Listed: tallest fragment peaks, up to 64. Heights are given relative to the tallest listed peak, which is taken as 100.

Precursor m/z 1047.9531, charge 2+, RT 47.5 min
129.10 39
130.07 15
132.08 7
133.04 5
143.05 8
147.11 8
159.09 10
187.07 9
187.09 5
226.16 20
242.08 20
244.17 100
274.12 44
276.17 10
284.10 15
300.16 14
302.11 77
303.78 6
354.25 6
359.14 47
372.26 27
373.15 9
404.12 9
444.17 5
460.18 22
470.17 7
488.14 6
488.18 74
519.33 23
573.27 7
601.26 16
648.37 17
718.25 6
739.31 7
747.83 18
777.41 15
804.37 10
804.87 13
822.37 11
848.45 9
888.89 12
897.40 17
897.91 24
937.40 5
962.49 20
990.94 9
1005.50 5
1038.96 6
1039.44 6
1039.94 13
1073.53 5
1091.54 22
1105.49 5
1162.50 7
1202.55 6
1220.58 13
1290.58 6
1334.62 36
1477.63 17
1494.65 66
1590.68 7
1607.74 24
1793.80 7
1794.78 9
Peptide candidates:
1. DWGEIC[+57.0215]NEENAEEFKPK (0.99)
Molecular formula: C90H131N23O33S; Calculated mass: 2093.9000 Da; Share of listed intensity explained: 87%; Cleavages seen: 15 of 16; Protein: Failed axon connections homolog (LOC116292858, A0A6P8HM51); Protein positions: 294-310; Neutral mass: 2093.892 Da; Termini: one end was not made by the enzyme
Matched peaks:
129.10 39 y1-H2O
130.07 15 ?
132.08 7 ?
133.04 5 imm C(cam)
143.05 8 ?
147.11 8 y1
159.09 10 imm W
187.07 9 GE internal
187.09 5 ?
226.16 20 y2-H2O
242.08 20 ?
244.17 100 y2
274.12 44 a2
276.17 10 FK internal
284.10 15 b2-H2O
300.16 14 GEI internal
302.11 77 b2
303.78 6 ?
354.25 6 y3-H2O
359.14 47 b3
372.26 27 y3
373.15 9 WGE internal
404.12 9 C[+57.0215]NE internal
444.17 5 EENA internal
460.18 22 a4
470.17 7 b4-H2O
488.14 6 ?
488.18 74 b4
519.33 23 y4
573.27 7 a5
601.26 16 b5
648.37 17 y5
718.25 6 ?
739.31 7 y12-NH3^2
747.83 18 y12^2
777.41 15 y6
804.37 10 y13^2
804.87 13 y13^2 isotope
822.37 11 ?
848.45 9 y7
888.89 12 y15-NH3^2
897.40 17 y15^2
897.91 24 y15^2 isotope
937.40 5 ?
962.49 20 y8
990.94 9 ?
1005.50 5 ?
1038.96 6 p-H2O^2
1039.44 6 p-NH3^2
1039.94 13 p-NH3^2 isotope
1073.53 5 y9-H2O
1091.54 22 y9
1105.49 5 ?
1162.50 7 ?
1202.55 6 ?
1220.58 13 y10
1290.58 6 ?
1334.62 36 y11
1477.63 17 y12-NH3
1494.65 66 y12
1590.68 7 ?
1607.74 24 y13
1793.80 7 y15
1794.78 9 ?

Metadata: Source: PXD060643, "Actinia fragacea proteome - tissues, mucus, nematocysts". In terms of species, the sample is from Actinia fragacea. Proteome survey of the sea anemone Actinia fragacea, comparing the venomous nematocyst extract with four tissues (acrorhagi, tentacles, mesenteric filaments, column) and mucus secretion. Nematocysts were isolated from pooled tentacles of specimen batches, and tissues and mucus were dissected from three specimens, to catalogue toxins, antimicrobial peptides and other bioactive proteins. Experimental condition: extract: SDT buffer protein extract, trypsin digest. For digestion, trypsin was used. Spectra were acquired by HCD fragmentation; the instrument was Q Exactive HF.